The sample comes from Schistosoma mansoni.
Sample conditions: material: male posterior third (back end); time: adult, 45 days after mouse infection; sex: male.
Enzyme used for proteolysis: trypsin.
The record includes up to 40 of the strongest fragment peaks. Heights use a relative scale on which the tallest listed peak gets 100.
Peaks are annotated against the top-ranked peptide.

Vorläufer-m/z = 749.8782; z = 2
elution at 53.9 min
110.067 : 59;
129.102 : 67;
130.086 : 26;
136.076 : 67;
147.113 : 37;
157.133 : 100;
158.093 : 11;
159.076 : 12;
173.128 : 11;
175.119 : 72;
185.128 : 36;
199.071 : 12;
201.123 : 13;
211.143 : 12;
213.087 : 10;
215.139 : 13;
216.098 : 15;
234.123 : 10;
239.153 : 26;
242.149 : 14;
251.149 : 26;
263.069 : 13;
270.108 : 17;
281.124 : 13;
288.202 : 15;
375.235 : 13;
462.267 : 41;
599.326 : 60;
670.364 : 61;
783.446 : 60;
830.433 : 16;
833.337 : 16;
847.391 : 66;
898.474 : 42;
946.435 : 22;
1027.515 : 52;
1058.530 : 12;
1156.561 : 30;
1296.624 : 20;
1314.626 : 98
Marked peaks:
157.133 a2
158.093 y1-17
159.076 internal-GT
173.128 internal-SI-28
175.119 y1
185.128 b2
201.123 internal-SI
242.149 b3
288.202 y2
375.235 y3
462.267 y4
599.326 y5
670.364 y6
783.446 y7
898.474 y8
1027.515 y9
1156.561 y10
1296.624 y12-18
1314.626 y12
Candidate: AIGTEEDLAHSSIR, probability 0.99
PTMs: none | Formula: C62H103N19O24 | Monoisotopic mass: 1497.7423 Da | Precursor mass error: -0.3 ppm | Share of listed intensity explained: 58% | Cleavages seen: 12 of 13 | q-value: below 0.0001 | Protein: cysteine desulfurase (G4LZ70) | Residues: 381-394 | Species: Schistosoma mansoni | Measured neutral mass: 1497.742 Da | Order not fixed by the main ion series: A1-I2